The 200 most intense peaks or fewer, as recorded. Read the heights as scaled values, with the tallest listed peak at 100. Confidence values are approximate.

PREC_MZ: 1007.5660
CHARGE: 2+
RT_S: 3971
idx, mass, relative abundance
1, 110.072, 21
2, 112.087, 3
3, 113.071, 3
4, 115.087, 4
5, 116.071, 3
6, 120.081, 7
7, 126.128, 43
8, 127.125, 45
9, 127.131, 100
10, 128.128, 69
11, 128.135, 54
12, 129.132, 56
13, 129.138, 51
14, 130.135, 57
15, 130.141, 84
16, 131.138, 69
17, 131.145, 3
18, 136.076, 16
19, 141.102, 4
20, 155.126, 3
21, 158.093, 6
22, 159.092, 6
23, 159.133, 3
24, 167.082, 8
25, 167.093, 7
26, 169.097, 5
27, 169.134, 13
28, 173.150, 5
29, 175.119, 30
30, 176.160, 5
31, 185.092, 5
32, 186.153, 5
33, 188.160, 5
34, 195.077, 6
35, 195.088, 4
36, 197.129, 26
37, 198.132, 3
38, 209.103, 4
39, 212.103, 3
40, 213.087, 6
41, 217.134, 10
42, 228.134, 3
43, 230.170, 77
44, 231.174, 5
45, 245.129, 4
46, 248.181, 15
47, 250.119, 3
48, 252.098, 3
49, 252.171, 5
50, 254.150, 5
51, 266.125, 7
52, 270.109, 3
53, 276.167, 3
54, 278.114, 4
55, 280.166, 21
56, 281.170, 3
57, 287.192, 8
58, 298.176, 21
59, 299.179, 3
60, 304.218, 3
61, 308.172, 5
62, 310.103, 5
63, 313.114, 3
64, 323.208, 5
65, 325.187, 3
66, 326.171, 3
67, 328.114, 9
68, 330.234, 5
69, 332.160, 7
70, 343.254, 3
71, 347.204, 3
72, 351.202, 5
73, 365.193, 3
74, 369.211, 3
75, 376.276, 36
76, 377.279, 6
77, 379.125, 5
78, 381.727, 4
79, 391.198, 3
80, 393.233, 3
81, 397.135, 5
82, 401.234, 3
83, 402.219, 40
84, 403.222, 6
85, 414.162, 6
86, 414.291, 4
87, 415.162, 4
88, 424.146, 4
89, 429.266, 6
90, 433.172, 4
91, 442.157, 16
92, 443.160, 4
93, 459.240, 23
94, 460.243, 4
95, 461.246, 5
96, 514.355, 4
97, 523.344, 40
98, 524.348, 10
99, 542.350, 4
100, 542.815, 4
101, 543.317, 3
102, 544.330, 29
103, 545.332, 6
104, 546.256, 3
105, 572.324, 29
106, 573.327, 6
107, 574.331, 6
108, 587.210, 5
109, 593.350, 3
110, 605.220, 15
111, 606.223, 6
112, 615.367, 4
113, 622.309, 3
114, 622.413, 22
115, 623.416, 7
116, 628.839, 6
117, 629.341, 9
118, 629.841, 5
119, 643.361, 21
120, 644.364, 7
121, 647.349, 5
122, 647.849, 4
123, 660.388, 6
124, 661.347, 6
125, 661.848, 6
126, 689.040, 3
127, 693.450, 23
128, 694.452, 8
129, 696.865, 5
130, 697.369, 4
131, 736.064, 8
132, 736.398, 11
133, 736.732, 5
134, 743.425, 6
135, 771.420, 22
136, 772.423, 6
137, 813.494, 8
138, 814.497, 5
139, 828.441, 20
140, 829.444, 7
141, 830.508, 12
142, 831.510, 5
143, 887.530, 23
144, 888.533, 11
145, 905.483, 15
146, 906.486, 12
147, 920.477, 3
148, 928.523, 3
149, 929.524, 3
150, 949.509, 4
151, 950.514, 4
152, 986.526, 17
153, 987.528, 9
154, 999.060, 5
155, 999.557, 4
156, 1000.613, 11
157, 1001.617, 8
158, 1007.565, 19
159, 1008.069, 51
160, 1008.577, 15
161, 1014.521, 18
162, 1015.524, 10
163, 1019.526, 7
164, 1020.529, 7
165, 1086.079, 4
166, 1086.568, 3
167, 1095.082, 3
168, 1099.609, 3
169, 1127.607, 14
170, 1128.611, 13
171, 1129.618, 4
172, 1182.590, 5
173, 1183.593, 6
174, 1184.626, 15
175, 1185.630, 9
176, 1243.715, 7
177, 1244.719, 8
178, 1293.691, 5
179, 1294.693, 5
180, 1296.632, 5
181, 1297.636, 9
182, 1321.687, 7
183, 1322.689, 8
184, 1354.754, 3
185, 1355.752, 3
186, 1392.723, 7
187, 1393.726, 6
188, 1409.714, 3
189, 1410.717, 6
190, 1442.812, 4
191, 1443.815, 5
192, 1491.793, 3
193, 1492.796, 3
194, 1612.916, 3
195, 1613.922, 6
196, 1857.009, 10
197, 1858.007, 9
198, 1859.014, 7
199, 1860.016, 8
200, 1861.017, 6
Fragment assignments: 127.131 -> reporter ion, 130.141 -> reporter ion, 230.170 -> tag ion, 128.128 -> reporter ion, 131.138 -> reporter ion, 130.135 -> reporter ion, 129.132 -> reporter ion, 128.135 -> reporter ion, 129.138 -> reporter ion, 127.125 -> reporter ion, 126.128 -> reporter ion, 402.219 -> b_2, 523.344 -> y_2, 376.276 -> y_1, 572.324 -> b_4, 544.330 -> a_4, 459.240 -> b_3, 693.450 -> y_4, 887.530 -> y_6, 622.413 -> y_3, 771.420 -> b_6, 643.361 -> b_5, 110.072 -> imm H, 828.441 -> b_7, 1007.565 -> p^2+, 1014.521 -> b_8, 986.526 -> a_8, 1184.626 -> b_10, 1127.607 -> b_9, 1128.611 -> b_9 M+1, 830.508 -> y_5, 1000.613 -> y_7, 888.533 -> y_6 M+1, 524.348 -> y_2 M+1, 1015.524 -> b_8 M+1, 1185.630 -> b_10 M+1, 987.528 -> a_8 M+1, 694.452 -> y_4 M+1, 1322.689 -> b_11 M+1, 1001.617 -> y_7 M+1, 1244.719 -> y_9 M+1, 287.192 -> b_1, 829.444 -> b_7 M+1, 1321.687 -> b_11, 266.125 -> internal GHA, 167.093 -> internal GH-28, 644.364 -> b_5 M+1, 1243.715 -> y_9, 623.416 -> y_3 M+1, 1392.723 -> b_12, 120.081 -> imm F, 772.423 -> b_6 M+1, 1393.726 -> b_12 M+1, 573.327 -> b_4 M+1, 661.347 -> b_11^2+, 661.848 -> b_11^2+ M+1, 403.222 -> b_2 M+1, 377.279 -> y_1 M+1, 159.092 -> imm W, 545.332 -> a_4 M+1, 743.425 -> a_6, 999.060 -> p-17^2+, 1294.693 -> a_11 M+1, 1293.691 -> a_11, 231.174 -> tag ion M+1, 831.510 -> y_5 M+1, 308.172 -> internal LGH, 696.865 -> b_12^2+, 1443.815 -> y_11 M+1, 615.367 -> a_5, 195.088 -> internal GH, 1442.812 -> y_11, 697.369 -> b_12^2+ M+1, 460.243 -> b_3 M+1, 209.103 -> internal HA, 1129.618 -> b_9 M+2, 999.557 -> p-17^2+ M+1, 365.193 -> internal GHAV, 1492.796 -> b_13 M+1, 1354.754 -> y_10-17, 131.145 -> reporter ion, 1099.609 -> a_9, 1491.793 -> b_13, 1612.916 -> y_13, 1355.752 -> y_10-17 M+1
Putative IDs:
- [TMT6plex]-GDGIAQGWLGHAVFK[TMT6plex] [0.99]
PTMs: a TMT 6/10/11-plex tag on the N-terminus and a TMT 6/10/11-plex tag on K15 | Formula: C88[13C]8H146N22[15N]2O23 | Explained intensity: 66% | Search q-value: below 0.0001 | Source protein: Photosystem II CP47 reaction center protein (psbB, P31094) | Location: 333-347 | Species: Synechococcus elongatus | Measured neutral mass: 2013.117 Da | Stretches of unproven order: none

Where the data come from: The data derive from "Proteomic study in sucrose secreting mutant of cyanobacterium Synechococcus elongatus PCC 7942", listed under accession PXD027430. Organism: Synechococcus elongatus PCC 7942 = FACHB-805. The sample: strain: PCC 7942. Digest: trypsin. MS instrument: Q Exactive HF.